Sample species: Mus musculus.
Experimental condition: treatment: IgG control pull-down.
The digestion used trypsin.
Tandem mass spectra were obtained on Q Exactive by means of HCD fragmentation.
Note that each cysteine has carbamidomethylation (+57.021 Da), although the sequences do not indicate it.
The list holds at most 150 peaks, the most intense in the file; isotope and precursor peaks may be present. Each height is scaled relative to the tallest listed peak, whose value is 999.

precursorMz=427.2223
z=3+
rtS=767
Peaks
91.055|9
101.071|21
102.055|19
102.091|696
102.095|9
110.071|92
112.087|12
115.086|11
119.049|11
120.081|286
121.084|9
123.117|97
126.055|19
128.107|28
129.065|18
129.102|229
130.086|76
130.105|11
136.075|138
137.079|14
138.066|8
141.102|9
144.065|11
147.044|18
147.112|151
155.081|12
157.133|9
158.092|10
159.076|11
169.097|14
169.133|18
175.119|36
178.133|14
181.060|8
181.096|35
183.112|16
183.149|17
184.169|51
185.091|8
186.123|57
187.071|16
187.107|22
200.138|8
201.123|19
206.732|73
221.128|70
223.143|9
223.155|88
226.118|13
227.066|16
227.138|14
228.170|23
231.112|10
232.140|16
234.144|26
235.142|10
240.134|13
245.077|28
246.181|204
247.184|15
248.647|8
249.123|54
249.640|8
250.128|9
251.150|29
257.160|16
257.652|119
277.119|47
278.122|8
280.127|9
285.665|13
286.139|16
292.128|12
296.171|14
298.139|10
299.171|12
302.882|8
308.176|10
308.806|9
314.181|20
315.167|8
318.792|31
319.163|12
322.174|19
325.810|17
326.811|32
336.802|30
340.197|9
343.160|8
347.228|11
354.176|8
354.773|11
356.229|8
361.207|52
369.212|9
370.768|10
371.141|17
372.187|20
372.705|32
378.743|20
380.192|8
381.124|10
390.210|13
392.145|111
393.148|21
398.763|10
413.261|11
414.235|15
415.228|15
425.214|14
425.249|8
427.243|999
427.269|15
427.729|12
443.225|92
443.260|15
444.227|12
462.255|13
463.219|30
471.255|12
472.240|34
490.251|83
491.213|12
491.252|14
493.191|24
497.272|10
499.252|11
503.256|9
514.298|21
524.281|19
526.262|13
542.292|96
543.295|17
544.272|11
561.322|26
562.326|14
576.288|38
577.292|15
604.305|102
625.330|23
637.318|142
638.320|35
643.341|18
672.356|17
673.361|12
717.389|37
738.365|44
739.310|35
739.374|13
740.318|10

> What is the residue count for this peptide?
A total of 12 residues.

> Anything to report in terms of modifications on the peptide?
None to report.

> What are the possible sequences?
AGKGEVTFEDVK
Confidence: near certain
Next best: -

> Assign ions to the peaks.
101.071 = a(2), 102.055 = immonium E, 120.081 = b(3)-H2O^2, 129.065 = b(2), 129.102 = y(1)-H2O, 130.086 = y(1)-NH3, 130.105 = y(1)-H2O iso1, 147.112 = y(1), 228.170 = y(2)-H2O, 240.134 = b(3)-NH3, 246.181 = y(2), 247.184 = y(2) iso1, 257.160 = b(3), 286.139 = int. GEV, 296.171 = b(4)-H2O, 314.181 = b(4), 315.167 = int. KGE, 319.163 = y(5)^2, 322.174 = b(7)^2, 361.207 = y(3), 372.187 = int. GKGE, 392.145 = int. FED, 393.148 = int. FED iso1, 414.235 = int. KGEV, 415.228 = a(5), 425.214 = b(5)-H2O, 443.225 = b(5), 444.227 = b(5) iso1, 472.240 = y(4)-H2O, 490.251 = y(4), 491.213 = int. FEDV, 491.252 = y(4) iso1, 493.191 = int. TFED, 514.298 = a(6), 524.281 = b(6)-H2O, 542.292 = b(6), 543.295 = b(6) iso1, 625.330 = b(7)-H2O, 637.318 = y(5), 638.320 = y(5) iso1, 643.341 = b(7), 738.365 = y(6), 739.374 = y(6) iso1

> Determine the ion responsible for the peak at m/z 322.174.
The signal at m/z 322.174 is annotated b(7)^2: the first 7 residues (AGKGEVT), charge 2+.

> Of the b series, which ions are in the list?
b2, b3, b4, b5, b6 and b7.

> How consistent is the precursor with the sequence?
-0.4 ppm, based on a calculated m/z of 427.2225.

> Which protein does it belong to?
Electrogenic aspartate/glutamate antiporter SLC25A13, mitochondrial (Slc25a13, Q9QXX4), residues 102 to 113.